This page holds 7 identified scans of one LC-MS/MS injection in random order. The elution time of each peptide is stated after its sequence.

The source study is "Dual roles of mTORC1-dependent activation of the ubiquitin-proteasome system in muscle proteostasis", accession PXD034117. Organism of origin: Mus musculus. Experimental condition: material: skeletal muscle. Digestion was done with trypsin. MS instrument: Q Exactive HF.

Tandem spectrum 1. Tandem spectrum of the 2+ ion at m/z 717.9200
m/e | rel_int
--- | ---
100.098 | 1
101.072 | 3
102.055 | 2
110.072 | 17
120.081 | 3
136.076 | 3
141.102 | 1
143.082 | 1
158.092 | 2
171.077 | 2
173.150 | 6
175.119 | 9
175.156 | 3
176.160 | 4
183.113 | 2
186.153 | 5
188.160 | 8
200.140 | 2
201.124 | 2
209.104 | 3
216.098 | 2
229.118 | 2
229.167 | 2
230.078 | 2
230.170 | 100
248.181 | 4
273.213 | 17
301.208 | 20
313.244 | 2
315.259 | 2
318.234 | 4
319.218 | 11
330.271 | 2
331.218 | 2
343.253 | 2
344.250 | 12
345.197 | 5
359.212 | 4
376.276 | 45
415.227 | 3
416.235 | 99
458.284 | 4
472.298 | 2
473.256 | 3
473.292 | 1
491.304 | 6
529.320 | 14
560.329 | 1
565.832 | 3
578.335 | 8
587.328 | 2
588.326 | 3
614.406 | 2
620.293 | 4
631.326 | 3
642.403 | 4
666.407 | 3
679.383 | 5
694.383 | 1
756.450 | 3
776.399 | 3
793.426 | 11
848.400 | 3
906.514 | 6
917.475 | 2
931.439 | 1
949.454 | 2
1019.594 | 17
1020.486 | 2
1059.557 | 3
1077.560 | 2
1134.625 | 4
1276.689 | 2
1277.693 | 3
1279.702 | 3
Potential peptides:
  [+229.1629]-AN[+0.9840]LINTSDK[+229.1629]	0.99
Matched peaks: 201.12 -> internal N[+0.9840]L-CO; 216.10 -> internal NT; 229.12 -> internal N[+0.9840]L; 230.17 -> cleaved tag; 273.21 -> a1; 301.21 -> b1; 376.28 -> y1; 416.24 -> b2; 473.29 -> y2-H2O; 491.30 -> y2; 529.32 -> b3; 560.33 -> y3-H2O; 578.34 -> y3; 614.41 -> a4; 642.40 -> b4; 679.38 -> y4; 756.45 -> b5; 776.40 -> y5-NH3; 793.43 -> y5; 906.51 -> y6; 1019.59 -> y7; 1059.56 -> b8; 1134.63 -> y8
Elution time: 44.8 minutes

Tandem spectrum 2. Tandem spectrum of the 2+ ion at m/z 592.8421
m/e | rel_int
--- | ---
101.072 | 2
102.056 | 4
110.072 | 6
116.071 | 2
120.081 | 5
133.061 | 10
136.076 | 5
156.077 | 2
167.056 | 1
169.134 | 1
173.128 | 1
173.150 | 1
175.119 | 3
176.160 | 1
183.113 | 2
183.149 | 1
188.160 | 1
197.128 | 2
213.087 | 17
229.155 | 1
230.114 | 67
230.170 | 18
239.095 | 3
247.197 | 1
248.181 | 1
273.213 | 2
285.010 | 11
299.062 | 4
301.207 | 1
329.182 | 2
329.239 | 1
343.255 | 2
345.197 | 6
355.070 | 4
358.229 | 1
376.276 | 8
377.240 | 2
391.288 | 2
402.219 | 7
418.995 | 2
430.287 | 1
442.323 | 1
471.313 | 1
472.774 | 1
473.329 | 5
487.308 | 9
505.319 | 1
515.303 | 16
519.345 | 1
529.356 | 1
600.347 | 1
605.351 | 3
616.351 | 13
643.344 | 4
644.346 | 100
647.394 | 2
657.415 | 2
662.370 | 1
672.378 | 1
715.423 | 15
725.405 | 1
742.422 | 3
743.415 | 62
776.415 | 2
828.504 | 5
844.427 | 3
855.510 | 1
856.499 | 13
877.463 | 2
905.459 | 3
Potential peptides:
  [+229.1629]-DGLEVIVPN	0.99
Matched peaks: 102.06 -> E immonium; 133.06 -> y1; 169.13 -> internal VP-CO; 197.13 -> internal VP; 213.09 -> y2-NH3; 230.11 -> y2; 230.17 -> cleaved tag; 329.18 -> y3; 345.20 -> b1; 402.22 -> b2; 487.31 -> a3; 515.30 -> b3; 616.35 -> a4; 644.35 -> b4; 715.42 -> a5; 725.41 -> b5-H2O; 743.42 -> b5; 828.50 -> a6; 856.50 -> b6
Elution time: 66.1 minutes

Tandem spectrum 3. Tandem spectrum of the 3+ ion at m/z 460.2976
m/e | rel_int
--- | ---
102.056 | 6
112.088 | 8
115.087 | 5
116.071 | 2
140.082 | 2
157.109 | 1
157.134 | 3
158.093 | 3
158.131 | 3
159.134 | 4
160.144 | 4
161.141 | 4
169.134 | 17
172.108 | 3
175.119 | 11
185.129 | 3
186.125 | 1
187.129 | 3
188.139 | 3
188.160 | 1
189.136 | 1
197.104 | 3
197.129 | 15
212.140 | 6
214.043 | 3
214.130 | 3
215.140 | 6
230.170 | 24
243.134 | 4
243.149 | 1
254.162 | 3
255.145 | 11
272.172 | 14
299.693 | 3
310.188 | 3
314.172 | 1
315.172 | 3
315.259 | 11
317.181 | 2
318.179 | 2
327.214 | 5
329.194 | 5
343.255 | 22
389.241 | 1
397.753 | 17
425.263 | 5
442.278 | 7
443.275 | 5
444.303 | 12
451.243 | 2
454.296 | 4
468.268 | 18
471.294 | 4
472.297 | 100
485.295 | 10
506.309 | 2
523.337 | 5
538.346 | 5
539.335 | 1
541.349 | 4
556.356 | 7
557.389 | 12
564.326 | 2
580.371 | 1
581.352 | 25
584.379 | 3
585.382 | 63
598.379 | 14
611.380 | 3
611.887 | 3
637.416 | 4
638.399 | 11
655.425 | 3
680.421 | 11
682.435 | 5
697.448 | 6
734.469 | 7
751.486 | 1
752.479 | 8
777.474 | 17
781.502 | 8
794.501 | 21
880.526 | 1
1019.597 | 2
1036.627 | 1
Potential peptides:
  [+229.1629]-IEIPVIGRPR	0.99
Matched peaks: 102.06 -> E immonium; 112.09 -> R-NH3 immonium; 157.11 -> y1-H2O; 158.09 -> y1-NH3; 169.13 -> internal PV-CO; 175.12 -> y1; 197.13 -> internal PV; 214.13 -> internal GR; 215.14 -> internal EI-CO; 230.17 -> cleaved tag; 243.13 -> internal EI; 243.15 -> y4++; 254.16 -> y2-H2O; 255.15 -> y2-NH3; 272.17 -> y2; 299.69 -> y5++; 315.26 -> a1; 327.21 -> internal IGR; 343.26 -> b1; 389.24 -> y7-NH3++; 397.75 -> y7++; 444.30 -> a2; 454.30 -> y8++; 468.27 -> y4-NH3; 472.30 -> b2; 485.30 -> y4; 523.34 -> internal PVIGR; 557.39 -> a3; 581.35 -> y5-NH3; 585.38 -> b3; 598.38 -> y5; 680.42 -> y6-NH3; 682.44 -> b4; 697.45 -> y6; 777.47 -> y7-NH3; 781.50 -> b5; 794.50 -> y7; 1019.60 -> y9-NH3; 1036.63 -> y9
Elution time: 59.8 minutes

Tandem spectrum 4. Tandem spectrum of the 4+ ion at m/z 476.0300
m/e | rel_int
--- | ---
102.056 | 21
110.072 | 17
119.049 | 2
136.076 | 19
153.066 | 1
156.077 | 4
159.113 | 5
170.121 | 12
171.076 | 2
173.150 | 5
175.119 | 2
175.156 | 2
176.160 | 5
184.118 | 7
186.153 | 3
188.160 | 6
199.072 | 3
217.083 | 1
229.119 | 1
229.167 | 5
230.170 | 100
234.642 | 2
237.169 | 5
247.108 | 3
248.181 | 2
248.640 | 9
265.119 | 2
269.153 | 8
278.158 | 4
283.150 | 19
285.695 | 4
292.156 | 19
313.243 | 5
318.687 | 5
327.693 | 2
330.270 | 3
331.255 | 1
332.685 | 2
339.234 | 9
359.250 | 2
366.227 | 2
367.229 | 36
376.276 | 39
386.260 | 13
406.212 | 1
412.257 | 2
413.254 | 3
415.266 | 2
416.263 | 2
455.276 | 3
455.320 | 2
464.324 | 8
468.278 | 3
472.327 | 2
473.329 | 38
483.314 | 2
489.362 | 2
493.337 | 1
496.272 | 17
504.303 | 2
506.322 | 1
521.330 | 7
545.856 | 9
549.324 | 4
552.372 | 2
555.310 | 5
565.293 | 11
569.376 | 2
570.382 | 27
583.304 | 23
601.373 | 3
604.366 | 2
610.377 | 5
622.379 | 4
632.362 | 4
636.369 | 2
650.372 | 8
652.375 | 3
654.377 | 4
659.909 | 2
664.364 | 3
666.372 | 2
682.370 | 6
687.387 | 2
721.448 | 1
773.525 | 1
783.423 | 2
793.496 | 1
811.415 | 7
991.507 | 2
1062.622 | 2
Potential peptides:
  [+229.1629]-HESVEYK[+229.1629]PPK[+229.1629]	0.90
Matched peaks: 102.06 -> E immonium; 110.07 -> H immonium; 136.08 -> Y immonium; 184.12 -> b1++; 199.07 -> internal ES-H2O; 217.08 -> internal ES; 229.12 -> internal VE; 230.17 -> cleaved tag; 237.17 -> y2++; 248.64 -> b2++; 283.15 -> b3-H2O++; 285.70 -> y3++; 292.16 -> b3++; 332.69 -> b4-H2O++; 339.23 -> a1; 359.25 -> y1-NH3; 367.23 -> b1; 376.28 -> y1; 406.21 -> b5++; 455.32 -> y2-H2O; 464.32 -> y4++; 468.28 -> a2; 473.33 -> y2; 493.34 -> internal YK[+229.1629]-CO; 496.27 -> b2; 521.33 -> internal YK[+229.1629]; 545.86 -> y5++; 552.37 -> y3-H2O; 555.31 -> a3; 565.29 -> b3-H2O; 570.38 -> y3; 583.30 -> b3; 601.37 -> y6-H2O++; 610.38 -> y6++; 632.36 -> internal EYK[+229.1629]-H2O; 650.37 -> internal EYK[+229.1629]; 654.38 -> a4; 659.91 -> y7++; 664.36 -> b4-H2O; 666.37 -> b7++; 682.37 -> b4; 783.42 -> a5; 811.42 -> b5
Elution time: 27.5 minutes

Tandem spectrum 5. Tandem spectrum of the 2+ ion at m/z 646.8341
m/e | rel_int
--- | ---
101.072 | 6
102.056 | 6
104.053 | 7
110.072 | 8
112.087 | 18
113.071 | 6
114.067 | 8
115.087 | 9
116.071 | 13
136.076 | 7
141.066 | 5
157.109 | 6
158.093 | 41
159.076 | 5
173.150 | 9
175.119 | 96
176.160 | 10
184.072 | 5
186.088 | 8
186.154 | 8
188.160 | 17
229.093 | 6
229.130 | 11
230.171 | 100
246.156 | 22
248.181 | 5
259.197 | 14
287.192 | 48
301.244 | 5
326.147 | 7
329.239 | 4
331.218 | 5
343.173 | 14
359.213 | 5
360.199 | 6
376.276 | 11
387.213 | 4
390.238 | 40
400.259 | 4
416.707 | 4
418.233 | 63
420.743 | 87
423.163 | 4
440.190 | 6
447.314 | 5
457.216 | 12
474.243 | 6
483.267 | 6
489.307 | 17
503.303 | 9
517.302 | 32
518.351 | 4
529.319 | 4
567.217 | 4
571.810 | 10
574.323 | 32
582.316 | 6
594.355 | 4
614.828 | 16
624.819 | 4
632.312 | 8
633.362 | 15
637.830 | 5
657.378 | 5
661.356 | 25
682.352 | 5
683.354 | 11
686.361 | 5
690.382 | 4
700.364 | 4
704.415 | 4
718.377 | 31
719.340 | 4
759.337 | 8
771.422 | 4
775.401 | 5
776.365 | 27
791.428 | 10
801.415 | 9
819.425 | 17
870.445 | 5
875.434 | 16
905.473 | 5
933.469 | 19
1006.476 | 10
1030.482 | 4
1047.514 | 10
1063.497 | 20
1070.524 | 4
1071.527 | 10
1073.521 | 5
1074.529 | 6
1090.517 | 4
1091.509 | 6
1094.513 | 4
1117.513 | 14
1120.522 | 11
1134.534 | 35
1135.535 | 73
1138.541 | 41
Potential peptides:
  [+229.1629]-GMVGSGTNNAR	0.99
Matched peaks: 104.05 -> M immonium; 112.09 -> R-NH3 immonium; 141.07 -> internal GT-H2O; 157.11 -> y1-H2O; 158.09 -> y1-NH3; 159.08 -> internal GT; 175.12 -> y1; 186.09 -> internal NA; 229.09 -> internal NN; 229.13 -> y2-NH3; 230.17 -> cleaved tag; 246.16 -> y2; 259.20 -> a1; 287.19 -> b1; 343.17 -> y3-NH3; 360.20 -> y3; 390.24 -> a2; 418.23 -> b2; 457.22 -> y4-NH3; 474.24 -> y4; 489.31 -> a3; 517.30 -> b3; 574.32 -> b4; 632.31 -> y6; 633.36 -> a5; 637.83 -> parent-H2O++; 661.36 -> b5; 690.38 -> a6; 700.36 -> b6-H2O; 718.38 -> b6; 719.34 -> y7; 759.34 -> y8-NH3; 776.37 -> y8; 791.43 -> a7; 801.42 -> b7-H2O; 819.43 -> b7; 875.43 -> y9; 905.47 -> a8; 933.47 -> b8; 1006.48 -> y10; 1030.48 -> b9-NH3; 1047.51 -> b9
Elution time: 20.8 minutes

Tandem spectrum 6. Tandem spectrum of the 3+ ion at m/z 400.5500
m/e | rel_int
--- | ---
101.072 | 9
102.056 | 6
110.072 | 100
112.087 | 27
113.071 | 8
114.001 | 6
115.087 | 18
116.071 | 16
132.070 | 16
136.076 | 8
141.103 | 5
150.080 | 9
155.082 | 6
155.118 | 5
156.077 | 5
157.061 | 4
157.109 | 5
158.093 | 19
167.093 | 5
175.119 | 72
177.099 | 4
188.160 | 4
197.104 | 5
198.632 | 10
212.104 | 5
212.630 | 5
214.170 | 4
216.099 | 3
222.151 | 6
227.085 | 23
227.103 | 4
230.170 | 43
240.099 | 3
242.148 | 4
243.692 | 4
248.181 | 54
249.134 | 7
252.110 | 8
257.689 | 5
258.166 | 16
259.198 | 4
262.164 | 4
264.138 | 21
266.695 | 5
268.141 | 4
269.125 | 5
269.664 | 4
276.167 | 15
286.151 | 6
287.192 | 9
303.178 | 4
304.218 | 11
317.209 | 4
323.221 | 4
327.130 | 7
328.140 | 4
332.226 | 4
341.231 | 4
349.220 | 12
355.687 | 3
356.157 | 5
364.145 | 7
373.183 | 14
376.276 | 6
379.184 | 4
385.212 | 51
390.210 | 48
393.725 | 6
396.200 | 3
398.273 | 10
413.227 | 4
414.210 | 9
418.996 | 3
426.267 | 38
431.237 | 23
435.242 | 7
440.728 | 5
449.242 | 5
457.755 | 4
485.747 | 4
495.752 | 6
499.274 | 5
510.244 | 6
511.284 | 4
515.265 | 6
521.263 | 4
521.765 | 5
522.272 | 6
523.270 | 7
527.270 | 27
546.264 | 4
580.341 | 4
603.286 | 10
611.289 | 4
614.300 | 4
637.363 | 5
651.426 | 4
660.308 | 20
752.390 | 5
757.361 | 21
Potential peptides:
  [+229.1629]-GRPGGDQQR	0.90
Matched peaks: 101.07 -> Q immonium; 112.09 -> R-NH3 immonium; 157.11 -> y1-H2O; 158.09 -> y1-NH3; 175.12 -> y1; 212.10 -> internal PGG; 222.15 -> b2++; 230.17 -> cleaved tag; 259.20 -> a1; 262.16 -> b3-NH3++; 286.15 -> y2-NH3; 287.19 -> b1; 303.18 -> y2; 327.13 -> internal PGGD; 379.18 -> y7++; 385.21 -> b6++; 413.23 -> y3-H2O; 414.21 -> y3-NH3; 426.27 -> b2-NH3; 431.24 -> y3; 440.73 -> b7-NH3++; 449.24 -> b7++; 546.26 -> y4; 580.34 -> b4-NH3; 603.29 -> y5; 637.36 -> b5-NH3; 660.31 -> y6; 752.39 -> b6-NH3; 757.36 -> y7
Elution time: 9.7 minutes

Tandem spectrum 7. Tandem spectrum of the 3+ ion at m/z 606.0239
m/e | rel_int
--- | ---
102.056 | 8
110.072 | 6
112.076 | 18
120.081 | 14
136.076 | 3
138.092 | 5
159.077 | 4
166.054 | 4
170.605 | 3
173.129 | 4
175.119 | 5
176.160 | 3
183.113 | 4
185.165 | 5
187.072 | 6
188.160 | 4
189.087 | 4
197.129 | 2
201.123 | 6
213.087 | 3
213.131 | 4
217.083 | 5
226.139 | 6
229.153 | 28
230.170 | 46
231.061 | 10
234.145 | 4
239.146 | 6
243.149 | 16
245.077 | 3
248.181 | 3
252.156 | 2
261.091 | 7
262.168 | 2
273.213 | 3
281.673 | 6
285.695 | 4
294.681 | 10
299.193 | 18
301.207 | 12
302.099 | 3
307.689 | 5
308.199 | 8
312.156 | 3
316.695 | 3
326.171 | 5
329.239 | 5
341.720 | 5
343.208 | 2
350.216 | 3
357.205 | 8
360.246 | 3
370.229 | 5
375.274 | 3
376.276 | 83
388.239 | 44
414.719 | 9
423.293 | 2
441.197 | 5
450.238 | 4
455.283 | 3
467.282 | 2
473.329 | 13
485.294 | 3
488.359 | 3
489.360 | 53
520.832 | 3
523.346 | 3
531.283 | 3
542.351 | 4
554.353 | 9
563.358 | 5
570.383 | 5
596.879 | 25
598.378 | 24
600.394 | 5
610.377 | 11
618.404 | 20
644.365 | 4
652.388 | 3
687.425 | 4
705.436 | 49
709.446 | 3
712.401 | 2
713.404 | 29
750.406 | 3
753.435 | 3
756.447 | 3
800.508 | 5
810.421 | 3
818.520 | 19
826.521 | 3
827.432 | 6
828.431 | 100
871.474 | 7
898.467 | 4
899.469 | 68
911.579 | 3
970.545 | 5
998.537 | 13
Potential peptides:
  [+229.1629]-ASPLDDAVLSELK[+229.1629]	0.99
Matched peaks: 102.06 -> E immonium; 159.08 -> internal DA-CO; 173.13 -> internal LS-CO; 183.11 -> internal LS-H2O; 187.07 -> internal DA; 189.09 -> internal SE-CO; 201.12 -> internal LS; 217.08 -> internal SE; 230.17 -> cleaved tag; 231.06 -> internal DD; 273.21 -> a1; 301.21 -> b1; 302.10 -> internal DDA; 326.17 -> internal PLD; 360.25 -> a2; 370.23 -> b2-H2O; 376.28 -> y1; 388.24 -> b2; 441.20 -> internal PLDD; 467.28 -> b3-H2O; 485.29 -> b3; 489.36 -> y2; 570.38 -> a4; 598.38 -> b4; 600.39 -> y3-H2O; 618.40 -> y3; 687.43 -> y4-H2O; 705.44 -> y4; 713.40 -> b5; 800.51 -> y5-H2O; 810.42 -> b6-H2O; 818.52 -> y5; 828.43 -> b6; 871.47 -> a7; 899.47 -> b7; 970.55 -> a8; 998.54 -> b8
Elution time: 79.2 minutes